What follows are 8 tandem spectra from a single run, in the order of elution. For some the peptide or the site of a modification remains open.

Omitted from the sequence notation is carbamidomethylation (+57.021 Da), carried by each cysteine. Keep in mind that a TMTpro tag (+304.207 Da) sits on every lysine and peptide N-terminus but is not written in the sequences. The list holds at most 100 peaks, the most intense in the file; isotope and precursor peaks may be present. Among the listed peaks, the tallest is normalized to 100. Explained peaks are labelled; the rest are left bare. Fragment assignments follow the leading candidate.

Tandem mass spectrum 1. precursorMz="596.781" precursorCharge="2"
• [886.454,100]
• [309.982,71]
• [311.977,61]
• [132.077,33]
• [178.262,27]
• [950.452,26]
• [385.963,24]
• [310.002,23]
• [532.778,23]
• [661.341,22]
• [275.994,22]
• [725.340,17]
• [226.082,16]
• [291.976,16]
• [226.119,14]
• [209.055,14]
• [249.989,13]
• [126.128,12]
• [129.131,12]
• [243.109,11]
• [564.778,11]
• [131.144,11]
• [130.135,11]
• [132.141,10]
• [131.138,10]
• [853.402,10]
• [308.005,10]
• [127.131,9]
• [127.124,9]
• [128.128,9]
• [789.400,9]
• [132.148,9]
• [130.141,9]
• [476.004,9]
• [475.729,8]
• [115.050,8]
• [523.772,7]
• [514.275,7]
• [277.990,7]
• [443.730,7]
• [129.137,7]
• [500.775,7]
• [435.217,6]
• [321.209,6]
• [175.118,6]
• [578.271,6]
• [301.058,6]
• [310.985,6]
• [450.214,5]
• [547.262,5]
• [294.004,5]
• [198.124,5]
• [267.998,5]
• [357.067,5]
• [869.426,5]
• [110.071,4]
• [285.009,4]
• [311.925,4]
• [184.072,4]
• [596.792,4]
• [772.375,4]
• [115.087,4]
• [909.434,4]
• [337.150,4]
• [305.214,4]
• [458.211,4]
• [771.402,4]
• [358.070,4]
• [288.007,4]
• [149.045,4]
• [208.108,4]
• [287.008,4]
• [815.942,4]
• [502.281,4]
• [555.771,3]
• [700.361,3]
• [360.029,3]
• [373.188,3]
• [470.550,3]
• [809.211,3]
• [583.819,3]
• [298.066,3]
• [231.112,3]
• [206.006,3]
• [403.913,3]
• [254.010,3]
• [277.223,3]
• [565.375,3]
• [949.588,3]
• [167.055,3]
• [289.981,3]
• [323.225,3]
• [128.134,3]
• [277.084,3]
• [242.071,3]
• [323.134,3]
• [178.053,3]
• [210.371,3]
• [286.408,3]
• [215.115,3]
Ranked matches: no peptide assigned

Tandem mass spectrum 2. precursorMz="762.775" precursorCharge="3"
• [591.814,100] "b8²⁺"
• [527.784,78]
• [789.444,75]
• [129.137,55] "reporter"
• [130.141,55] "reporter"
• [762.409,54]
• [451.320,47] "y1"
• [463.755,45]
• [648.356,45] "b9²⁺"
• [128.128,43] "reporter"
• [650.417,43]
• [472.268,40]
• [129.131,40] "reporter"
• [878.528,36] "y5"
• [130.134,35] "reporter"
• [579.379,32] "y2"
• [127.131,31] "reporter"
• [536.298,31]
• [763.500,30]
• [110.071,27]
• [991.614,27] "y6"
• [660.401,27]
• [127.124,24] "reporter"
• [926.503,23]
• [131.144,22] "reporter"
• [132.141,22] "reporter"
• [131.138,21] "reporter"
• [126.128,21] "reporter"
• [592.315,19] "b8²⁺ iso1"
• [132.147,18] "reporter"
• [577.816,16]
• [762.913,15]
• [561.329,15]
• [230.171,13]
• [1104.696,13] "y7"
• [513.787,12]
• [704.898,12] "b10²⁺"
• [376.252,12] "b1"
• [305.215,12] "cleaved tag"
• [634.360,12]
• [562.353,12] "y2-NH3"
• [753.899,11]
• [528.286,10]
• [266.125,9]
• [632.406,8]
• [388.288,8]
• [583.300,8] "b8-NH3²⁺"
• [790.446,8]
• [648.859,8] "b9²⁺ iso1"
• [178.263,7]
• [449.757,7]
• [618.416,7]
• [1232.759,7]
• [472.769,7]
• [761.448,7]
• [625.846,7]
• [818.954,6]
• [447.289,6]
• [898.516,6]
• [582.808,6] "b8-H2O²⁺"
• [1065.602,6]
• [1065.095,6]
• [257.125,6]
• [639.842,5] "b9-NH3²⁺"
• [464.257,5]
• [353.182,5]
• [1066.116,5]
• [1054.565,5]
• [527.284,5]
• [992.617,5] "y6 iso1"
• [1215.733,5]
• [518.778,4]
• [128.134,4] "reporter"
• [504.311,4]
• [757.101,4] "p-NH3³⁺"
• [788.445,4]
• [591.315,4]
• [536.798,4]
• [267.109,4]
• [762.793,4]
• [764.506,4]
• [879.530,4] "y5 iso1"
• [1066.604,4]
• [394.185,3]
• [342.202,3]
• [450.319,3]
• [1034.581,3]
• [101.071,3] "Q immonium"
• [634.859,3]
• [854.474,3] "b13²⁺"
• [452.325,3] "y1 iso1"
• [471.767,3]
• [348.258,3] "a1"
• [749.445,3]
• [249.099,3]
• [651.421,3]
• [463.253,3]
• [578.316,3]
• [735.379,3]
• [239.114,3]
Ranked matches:
1. AVFGERAM(+15.99)ILLEGQK	25%
2. AVFGERAIM(+15.99)LLEGQK	20%

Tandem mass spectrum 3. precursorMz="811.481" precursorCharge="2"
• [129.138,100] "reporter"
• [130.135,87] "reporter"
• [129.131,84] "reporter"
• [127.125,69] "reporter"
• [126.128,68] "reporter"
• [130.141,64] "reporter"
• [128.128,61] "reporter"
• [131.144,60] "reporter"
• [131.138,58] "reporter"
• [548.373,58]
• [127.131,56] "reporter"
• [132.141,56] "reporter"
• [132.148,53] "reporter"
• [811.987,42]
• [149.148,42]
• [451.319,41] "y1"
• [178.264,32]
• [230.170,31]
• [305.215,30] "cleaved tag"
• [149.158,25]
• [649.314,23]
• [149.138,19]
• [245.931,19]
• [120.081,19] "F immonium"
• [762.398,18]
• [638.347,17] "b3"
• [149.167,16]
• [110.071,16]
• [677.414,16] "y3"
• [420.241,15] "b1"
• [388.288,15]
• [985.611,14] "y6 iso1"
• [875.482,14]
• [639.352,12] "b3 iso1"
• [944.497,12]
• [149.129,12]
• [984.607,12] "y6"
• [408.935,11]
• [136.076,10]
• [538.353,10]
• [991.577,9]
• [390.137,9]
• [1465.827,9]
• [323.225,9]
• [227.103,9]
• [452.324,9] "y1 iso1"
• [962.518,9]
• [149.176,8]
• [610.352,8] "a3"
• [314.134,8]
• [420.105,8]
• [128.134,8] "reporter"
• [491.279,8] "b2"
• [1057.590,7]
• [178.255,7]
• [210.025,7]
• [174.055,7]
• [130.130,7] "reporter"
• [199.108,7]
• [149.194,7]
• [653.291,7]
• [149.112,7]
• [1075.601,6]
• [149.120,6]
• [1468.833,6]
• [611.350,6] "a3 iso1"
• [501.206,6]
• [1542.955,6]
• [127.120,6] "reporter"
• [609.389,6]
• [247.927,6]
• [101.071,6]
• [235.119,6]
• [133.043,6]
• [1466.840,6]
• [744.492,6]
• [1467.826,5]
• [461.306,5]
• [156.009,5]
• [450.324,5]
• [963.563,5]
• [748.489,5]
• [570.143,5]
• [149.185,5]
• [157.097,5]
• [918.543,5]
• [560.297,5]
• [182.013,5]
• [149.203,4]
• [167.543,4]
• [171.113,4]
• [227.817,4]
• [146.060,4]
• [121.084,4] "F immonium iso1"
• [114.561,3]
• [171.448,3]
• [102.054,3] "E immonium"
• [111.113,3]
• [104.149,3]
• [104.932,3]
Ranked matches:
1. DAFPPLPEK	40%
Probably mixed in: DNDLISLPK/2 at m/z 811.99, with y2 548.373, b3 649.314, y4 748.489, b4 762.398, b5 875.482, b7 1075.601

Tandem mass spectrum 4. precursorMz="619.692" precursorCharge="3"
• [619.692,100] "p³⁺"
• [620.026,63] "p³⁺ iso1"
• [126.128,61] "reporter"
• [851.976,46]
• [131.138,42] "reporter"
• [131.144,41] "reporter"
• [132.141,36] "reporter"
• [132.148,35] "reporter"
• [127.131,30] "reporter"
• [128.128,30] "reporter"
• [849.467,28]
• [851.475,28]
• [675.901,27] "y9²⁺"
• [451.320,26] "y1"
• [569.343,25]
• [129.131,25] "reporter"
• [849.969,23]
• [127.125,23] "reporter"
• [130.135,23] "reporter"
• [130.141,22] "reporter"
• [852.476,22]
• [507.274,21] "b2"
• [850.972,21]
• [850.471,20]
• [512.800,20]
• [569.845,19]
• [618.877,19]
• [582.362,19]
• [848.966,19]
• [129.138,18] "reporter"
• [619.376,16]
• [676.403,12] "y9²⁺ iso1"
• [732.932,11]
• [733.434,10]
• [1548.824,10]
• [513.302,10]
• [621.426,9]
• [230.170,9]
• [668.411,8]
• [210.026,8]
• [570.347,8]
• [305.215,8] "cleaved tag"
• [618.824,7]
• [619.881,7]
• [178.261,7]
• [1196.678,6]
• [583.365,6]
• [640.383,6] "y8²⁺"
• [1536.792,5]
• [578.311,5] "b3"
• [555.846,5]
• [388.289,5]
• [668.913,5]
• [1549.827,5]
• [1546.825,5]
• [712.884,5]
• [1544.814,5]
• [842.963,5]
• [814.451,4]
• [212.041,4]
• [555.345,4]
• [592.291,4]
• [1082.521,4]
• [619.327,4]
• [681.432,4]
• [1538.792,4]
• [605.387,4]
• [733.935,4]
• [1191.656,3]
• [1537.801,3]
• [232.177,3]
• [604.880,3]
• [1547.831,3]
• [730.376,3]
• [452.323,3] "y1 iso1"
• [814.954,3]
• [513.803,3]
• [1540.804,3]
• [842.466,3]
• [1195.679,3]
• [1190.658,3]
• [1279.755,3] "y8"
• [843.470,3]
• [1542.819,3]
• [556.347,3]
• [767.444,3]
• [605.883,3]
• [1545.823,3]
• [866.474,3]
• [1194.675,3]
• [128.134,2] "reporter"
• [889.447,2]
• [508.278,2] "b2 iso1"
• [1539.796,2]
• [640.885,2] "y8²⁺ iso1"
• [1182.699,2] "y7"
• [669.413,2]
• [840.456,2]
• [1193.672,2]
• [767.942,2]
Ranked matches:
1. SDAPRTHVTHK	35%

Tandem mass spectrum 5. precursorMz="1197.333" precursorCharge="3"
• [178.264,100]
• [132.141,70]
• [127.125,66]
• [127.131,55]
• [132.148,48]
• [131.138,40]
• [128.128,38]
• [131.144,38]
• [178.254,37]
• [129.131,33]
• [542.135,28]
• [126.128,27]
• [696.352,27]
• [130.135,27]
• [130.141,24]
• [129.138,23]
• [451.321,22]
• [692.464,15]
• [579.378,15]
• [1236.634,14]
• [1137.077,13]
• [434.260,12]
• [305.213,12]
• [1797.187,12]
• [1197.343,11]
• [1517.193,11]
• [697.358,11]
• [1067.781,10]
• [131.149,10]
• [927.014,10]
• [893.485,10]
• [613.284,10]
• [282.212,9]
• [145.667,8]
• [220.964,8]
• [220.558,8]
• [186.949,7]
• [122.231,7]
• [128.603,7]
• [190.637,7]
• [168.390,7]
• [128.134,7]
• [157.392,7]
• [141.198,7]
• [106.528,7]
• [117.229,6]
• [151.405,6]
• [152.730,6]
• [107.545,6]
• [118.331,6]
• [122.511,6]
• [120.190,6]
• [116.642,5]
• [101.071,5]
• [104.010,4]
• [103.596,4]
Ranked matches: unknown

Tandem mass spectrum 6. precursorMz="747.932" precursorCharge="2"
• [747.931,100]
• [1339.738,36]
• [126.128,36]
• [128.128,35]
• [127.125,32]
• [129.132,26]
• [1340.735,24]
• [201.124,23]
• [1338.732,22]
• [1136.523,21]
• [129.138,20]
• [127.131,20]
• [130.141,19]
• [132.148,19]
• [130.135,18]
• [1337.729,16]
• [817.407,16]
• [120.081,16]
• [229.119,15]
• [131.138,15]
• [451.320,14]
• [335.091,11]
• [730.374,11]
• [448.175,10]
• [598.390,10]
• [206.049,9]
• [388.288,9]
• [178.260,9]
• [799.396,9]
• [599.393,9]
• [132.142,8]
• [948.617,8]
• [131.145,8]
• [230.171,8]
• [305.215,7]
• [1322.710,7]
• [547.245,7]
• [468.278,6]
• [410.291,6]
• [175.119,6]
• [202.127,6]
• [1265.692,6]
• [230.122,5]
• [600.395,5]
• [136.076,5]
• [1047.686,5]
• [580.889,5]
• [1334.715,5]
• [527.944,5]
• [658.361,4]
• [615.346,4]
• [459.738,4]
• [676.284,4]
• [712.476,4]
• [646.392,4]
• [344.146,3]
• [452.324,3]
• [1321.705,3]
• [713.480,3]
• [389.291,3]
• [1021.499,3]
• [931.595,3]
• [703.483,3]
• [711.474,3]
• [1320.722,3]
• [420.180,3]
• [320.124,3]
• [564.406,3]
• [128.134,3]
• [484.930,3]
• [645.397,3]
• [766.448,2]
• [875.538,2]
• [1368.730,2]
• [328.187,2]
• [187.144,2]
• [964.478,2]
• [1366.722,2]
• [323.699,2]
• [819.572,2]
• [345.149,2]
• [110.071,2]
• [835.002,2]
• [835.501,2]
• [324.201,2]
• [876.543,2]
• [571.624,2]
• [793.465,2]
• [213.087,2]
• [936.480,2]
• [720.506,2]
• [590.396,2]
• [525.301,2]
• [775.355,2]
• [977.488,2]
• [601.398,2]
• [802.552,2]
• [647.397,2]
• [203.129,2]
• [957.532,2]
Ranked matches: no peptide assigned

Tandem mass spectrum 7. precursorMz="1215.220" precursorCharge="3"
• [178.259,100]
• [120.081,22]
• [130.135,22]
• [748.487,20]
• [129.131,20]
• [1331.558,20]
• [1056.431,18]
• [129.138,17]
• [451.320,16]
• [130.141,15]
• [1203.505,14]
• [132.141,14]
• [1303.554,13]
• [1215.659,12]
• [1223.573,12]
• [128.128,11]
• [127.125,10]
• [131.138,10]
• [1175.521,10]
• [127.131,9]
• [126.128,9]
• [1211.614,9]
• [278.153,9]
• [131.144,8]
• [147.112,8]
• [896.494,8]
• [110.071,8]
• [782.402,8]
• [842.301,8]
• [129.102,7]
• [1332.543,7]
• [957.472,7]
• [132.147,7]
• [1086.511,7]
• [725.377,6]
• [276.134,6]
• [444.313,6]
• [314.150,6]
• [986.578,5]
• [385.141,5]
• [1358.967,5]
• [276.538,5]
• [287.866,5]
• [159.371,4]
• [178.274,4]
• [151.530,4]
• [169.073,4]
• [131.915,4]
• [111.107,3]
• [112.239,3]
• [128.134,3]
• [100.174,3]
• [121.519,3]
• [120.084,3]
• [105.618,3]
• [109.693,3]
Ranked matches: unidentified

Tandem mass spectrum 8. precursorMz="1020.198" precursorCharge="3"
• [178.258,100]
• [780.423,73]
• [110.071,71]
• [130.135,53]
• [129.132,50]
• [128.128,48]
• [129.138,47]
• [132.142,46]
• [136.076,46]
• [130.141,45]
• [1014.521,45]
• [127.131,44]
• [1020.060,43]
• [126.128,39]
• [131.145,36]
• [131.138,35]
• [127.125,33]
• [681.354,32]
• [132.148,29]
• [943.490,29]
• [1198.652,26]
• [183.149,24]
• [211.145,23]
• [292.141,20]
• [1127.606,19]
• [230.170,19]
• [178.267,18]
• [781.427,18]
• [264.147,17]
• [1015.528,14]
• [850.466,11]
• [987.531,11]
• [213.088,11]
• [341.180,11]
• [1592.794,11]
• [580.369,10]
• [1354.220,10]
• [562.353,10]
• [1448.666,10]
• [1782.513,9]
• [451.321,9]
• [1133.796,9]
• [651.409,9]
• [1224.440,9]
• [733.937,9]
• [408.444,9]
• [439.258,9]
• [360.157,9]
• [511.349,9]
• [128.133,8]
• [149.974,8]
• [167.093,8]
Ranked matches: no confident match

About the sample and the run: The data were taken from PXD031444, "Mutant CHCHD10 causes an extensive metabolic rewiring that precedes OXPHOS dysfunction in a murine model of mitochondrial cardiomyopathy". The sample derives from Mus musculus. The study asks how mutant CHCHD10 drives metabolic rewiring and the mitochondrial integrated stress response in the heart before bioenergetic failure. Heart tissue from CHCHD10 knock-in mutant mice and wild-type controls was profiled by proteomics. Conditions of this sample: material: heart. Digested with trypsin. Instrument: Orbitrap Fusion Lumos; fragmentation: HCD.